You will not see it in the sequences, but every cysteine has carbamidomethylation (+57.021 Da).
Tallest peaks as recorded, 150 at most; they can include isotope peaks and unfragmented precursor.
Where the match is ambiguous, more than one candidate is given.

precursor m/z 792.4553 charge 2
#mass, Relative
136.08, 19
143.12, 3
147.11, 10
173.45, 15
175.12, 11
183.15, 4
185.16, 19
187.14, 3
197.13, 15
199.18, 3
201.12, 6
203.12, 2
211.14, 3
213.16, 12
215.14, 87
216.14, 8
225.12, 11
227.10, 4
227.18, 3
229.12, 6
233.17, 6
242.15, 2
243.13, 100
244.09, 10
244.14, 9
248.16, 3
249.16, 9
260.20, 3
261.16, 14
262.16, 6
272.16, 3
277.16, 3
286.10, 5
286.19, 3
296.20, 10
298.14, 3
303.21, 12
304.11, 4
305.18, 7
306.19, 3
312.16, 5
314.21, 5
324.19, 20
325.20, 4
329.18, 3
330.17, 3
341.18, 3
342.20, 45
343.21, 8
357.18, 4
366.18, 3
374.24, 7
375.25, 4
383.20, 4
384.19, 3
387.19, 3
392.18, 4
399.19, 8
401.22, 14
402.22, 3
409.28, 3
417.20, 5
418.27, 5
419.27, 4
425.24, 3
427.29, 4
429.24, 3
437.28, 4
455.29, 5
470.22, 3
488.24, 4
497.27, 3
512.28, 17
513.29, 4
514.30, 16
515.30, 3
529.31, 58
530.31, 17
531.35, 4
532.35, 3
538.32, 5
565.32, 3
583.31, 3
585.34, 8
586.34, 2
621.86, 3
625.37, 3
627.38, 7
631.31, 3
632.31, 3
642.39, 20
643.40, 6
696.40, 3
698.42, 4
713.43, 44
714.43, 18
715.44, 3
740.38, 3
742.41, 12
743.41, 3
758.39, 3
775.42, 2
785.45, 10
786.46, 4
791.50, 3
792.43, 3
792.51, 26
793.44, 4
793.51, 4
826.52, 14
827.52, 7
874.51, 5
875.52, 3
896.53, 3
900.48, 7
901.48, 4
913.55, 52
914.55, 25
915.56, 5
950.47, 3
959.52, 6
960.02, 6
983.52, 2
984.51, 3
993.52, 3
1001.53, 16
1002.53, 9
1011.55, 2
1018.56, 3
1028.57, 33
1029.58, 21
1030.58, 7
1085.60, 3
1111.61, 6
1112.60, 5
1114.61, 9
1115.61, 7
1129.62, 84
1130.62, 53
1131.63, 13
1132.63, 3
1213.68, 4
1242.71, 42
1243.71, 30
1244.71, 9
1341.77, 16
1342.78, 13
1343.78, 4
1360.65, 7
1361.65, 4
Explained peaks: {"147.11": "y1+", "303.21": "y2+", "529.31": "y4+", "642.39": "y5+", "713.43": "y6+", "826.52": "y7+", "913.55": "y8+", "1028.57": "y9+", "1129.62": "y10+", "565.32": "y10++", "1242.71": "y11+", "621.86": "y11++", "1341.77": "y12+", "243.13": "b2+", "342.20": "b3+", "455.29": "b4+", "758.39": "b7+", "286.19": "y2-NH3+", "512.28": "y4-NH3+", "625.37": "y5-NH3+", "696.40": "y6-NH3+", "896.53": "y8-NH3+", "1011.55": "y9-NH3+", "1111.61": "y10-H2O+", "225.12": "b2-H2O+", "324.19": "b3-H2O+", "437.28": "b4-H2O+", "538.32": "b5-H2O+", "740.38": "b7-H2O+", "215.14": "a2+", "314.21": "a3+", "427.29": "a4+", "183.15": "int(LP-CO)", "185.16": "int(IV-CO)", "201.12": "int(SI)", "211.14": "int(LP)", "213.16": "int(IV)", "227.10": "int(PE)", "272.16": "int(SIA)", "286.10": "int(TDS-H2O)", "304.11": "int(TDS)", "312.16": "int(ITD-H2O)", "330.17": "int(ITD)", "383.20": "int(PER)", "387.19": "int(DSIA)", "417.20": "int(ITDS)", "429.24": "int(VITD)", "216.14": "a2+ isotope", "244.14": "b2+ isotope", "325.20": "b3-H2O+ isotope", "343.21": "b3+ isotope", "513.29": "y4-NH3+ isotope", "530.31": "y4+ isotope", "643.40": "y5+ isotope", "714.43": "y6+ isotope", "715.44": "y6+ 2nd isotope", "827.52": "y7+ isotope", "914.55": "y8+ isotope", "915.56": "y8+ 2nd isotope", "1029.58": "y9+ isotope", "1030.58": "y9+ 2nd isotope", "1130.62": "y10+ isotope", "1131.63": "y10+ 2nd isotope", "1132.63": "y10+ 3rd isotope", "1243.71": "y11+ isotope", "1244.71": "y11+ 2nd isotope", "1342.78": "y12+ isotope", "1343.78": "y12+ 2nd isotope"}
Assignment: EIVITDSIALPERK (prob. 99%)
Molecular formula: C70H122N18O23; Calculated mass: 1582.8930 Da; Matched intensity: 69%; Backbone bonds with an ion: 11 of 13; Protein's organism: Fusobacterium nucleatum; Neutral mass: 1582.896 Da

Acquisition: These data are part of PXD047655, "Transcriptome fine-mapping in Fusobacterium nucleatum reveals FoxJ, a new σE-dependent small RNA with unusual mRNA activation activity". Sample: Fusobacterium nucleatum subsp. nucleatum ATCC 23726. Recorded for this sample: strain: ATCC 23726; material: cells; genome: NZ_CP028109.1. Proteolysis: trypsin. Instrument: Orbitrap Fusion; fragmentation: HCD.